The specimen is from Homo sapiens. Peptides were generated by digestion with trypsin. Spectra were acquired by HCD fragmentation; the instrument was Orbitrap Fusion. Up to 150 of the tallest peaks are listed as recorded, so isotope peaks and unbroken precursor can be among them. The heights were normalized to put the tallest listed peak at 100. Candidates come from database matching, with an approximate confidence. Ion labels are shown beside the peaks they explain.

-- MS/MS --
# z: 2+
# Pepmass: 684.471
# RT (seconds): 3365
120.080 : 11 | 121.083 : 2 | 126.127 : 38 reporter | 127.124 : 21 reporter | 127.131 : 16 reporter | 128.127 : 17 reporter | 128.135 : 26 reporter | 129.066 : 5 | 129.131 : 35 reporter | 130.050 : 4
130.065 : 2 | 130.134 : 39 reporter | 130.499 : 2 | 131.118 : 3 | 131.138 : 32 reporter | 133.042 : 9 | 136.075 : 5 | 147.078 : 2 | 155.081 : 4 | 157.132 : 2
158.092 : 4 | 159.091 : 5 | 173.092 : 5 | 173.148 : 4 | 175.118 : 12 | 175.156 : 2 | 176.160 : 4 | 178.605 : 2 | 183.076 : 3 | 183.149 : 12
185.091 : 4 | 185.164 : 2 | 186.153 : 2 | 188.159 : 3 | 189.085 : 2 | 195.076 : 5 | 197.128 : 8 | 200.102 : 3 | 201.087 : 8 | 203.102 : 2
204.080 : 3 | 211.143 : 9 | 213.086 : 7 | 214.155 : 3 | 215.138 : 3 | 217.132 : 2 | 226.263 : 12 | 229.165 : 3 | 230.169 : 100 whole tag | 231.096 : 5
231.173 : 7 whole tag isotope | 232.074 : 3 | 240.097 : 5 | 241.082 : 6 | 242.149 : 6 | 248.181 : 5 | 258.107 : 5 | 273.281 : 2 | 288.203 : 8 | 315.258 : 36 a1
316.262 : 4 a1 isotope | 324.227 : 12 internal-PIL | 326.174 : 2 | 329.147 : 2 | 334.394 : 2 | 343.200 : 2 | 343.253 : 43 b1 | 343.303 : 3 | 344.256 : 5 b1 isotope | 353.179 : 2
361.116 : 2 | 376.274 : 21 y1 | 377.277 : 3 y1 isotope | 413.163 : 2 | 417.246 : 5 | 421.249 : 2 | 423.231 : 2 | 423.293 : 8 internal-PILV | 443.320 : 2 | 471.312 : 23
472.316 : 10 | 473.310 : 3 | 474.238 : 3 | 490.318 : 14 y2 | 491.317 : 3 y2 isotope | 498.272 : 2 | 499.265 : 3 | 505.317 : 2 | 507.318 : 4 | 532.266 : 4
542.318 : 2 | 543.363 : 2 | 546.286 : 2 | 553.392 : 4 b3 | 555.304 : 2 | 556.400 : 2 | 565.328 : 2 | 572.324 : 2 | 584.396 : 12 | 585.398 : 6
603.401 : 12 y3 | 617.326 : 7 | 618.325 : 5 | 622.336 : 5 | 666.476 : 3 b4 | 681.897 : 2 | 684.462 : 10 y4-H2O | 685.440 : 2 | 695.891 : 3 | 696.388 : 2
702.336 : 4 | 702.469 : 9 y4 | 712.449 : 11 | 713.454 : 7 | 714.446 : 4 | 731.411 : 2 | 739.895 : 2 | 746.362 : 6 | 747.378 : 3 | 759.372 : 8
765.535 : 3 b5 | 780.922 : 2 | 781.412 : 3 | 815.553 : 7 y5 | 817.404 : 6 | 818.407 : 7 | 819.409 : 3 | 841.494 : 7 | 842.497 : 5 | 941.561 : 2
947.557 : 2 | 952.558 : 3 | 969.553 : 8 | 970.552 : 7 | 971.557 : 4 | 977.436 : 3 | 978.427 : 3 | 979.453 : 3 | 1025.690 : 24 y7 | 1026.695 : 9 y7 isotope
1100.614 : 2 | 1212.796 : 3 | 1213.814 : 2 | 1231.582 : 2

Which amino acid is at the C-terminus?
Residue: lysine (K).

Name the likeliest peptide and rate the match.
(+229.16)-IPILVINK(+229.16) 98%

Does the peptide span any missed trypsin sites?
None.

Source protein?
STEAP1 protein (STEAP1, Q9UHE8), residues 109 to 116; number of other genes with the same peptide: 1.